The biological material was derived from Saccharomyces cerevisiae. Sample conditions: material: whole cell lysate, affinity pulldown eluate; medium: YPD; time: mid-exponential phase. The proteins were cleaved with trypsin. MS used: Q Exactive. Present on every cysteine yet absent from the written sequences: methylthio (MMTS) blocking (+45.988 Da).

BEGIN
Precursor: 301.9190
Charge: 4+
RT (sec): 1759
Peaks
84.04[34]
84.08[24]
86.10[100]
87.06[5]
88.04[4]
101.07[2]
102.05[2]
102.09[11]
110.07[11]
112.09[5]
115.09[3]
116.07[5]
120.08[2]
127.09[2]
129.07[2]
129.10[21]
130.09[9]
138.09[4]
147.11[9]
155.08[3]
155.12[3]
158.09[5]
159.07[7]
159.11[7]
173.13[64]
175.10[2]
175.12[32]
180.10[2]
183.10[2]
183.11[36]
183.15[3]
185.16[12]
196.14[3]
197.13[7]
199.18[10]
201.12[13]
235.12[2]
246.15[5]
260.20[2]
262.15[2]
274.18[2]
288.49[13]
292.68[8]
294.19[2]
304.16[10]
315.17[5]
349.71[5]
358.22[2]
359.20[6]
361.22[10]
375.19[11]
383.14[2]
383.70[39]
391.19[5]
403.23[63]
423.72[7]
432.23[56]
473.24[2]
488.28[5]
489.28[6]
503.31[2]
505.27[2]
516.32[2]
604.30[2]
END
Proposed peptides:
1) EVIPHRNPSR	99%
Chemical formula: C51H85N19O15 | Precursor mass error: -0.3 ppm | Cleavages seen: 7 of 9 | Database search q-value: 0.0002 | Taxon: Saccharomyces cerevisiae | Residues whose order the peaks leave open: E1-I3
Annotation: imm E-H2O = 84.04 | imm L/I = 86.10 | imm N = 87.06 | a1 = 102.05 | imm H = 110.07 | imm R-NH3 = 112.09 | y1-NH3 = 158.09 | y1 = 175.12 | y3++ = 180.10 | a2 = 201.12 | int. PH = 235.12 | y2 = 262.15 | y7+++ = 288.49 | y5++ = 315.17 | y3 = 359.20 | y6-NH3++ = 375.19 | y6++ = 383.70 | y7-NH3++ = 423.72 | y7++ = 432.23 | y4 = 473.24